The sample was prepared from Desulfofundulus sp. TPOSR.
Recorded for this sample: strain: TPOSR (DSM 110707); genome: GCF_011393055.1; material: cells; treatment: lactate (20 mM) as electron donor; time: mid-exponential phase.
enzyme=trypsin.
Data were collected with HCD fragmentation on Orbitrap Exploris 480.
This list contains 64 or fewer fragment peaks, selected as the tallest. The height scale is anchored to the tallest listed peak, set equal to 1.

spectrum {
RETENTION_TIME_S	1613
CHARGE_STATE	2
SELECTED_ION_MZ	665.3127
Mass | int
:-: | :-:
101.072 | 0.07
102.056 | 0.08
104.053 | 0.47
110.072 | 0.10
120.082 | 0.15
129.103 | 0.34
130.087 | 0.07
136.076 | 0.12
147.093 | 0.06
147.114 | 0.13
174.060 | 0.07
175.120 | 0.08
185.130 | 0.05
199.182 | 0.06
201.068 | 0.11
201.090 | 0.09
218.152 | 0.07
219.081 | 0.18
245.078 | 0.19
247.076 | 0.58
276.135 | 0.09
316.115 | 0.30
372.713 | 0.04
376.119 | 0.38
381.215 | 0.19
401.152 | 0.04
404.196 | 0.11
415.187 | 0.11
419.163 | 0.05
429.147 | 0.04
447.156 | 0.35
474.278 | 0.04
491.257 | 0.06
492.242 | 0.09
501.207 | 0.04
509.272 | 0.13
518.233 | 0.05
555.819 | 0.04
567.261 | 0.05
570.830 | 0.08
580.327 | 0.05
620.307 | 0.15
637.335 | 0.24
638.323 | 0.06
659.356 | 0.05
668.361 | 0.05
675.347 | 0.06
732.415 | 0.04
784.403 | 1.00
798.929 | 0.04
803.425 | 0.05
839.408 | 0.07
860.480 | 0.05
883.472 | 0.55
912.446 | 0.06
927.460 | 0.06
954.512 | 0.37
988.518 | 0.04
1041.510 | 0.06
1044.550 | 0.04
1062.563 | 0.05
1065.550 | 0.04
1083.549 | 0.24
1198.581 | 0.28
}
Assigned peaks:
147.114,y1
218.152,y2
381.215,y3
509.272,y4
637.335,y5
784.403,y6
883.472,y7
954.512,y8
1083.549,y9
1198.581,y10
247.076,b2
376.119,b3
447.156,b4
129.103,y1-H2O
130.087,y1-NH3
620.307,y5-NH3
1065.550,y9-H2O
429.147,b4-H2O
219.081,a2
419.163,a4
245.078,int(DE)
276.135,int(FQ)
316.115,int(DEA)
404.196,int(FQQ)
415.187,int(DEAV)
567.261,int(FQQY)
101.072,imm. Q
102.056,imm. E
104.053,imm. M
120.082,imm. F
136.076,imm. Y
Potential peptides: {"MDEAVFQQYAK": "99%"}
Modified residues: none | Calculated monoisotopic mass: 1328.6071 Da | Intensity explained: 79% | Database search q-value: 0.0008 | Precursor neutral mass: 1328.611 Da | Specificity: one end was not made by the enzyme | Order not shown by the fragments: none